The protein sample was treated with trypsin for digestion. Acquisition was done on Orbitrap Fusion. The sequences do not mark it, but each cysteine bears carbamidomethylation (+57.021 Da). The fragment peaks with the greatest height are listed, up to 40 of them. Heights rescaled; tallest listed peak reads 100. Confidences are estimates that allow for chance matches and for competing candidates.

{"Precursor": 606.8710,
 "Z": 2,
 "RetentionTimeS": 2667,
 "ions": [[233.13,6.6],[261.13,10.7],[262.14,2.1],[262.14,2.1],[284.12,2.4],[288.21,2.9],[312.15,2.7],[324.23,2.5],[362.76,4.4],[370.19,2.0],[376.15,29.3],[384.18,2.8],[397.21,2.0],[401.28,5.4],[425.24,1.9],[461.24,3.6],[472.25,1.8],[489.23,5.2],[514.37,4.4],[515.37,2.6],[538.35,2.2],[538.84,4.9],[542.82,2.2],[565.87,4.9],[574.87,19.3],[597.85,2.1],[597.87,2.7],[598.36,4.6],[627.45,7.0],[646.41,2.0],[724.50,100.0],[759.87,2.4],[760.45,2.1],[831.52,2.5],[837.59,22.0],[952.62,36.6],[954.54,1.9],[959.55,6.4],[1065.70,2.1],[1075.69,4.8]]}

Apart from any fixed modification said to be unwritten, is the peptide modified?
Yes, the peptide carries oxidation on M1.

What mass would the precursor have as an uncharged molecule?
By the relation M = (m/z − 1.00728) × 2, M is 1211.727 Da.

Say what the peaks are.
724.50 (y6); 952.62 (y8); 376.15 (b3); 837.59 (y7); 574.87 (precursor-CH4SO(2+)); 261.13 (b2); 627.45 (y5); 233.13 (a2); 401.28 (y3); 489.23 (b4); 598.36 (precursor-NH3(2+)); 514.37 (y4); 362.76 (y6(2+)); 461.24 (a4); 312.15 (b3-CH4SO); 597.87 (precursor-H2O(2+)); 324.23 (internal LPI); 1065.70 (y9)

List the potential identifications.
M(ox)LDLPILILR 0.99

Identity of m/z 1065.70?
m/z 1065.70: y9, the last 9 residues (LDLPILILR), charge 1+.

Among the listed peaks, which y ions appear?
y3, y4, y5, y6, y7, y8 and y9.

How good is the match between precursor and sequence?
That is an error of -3.1 ppm, since the calculated m/z is 606.8729.

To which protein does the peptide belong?
Polysaccharide biosynthesis protein CapD (NU08_3056, A0A444VVV1, Flavobacterium anhuiense), residues 215 to 224 (shared; other genes: 2).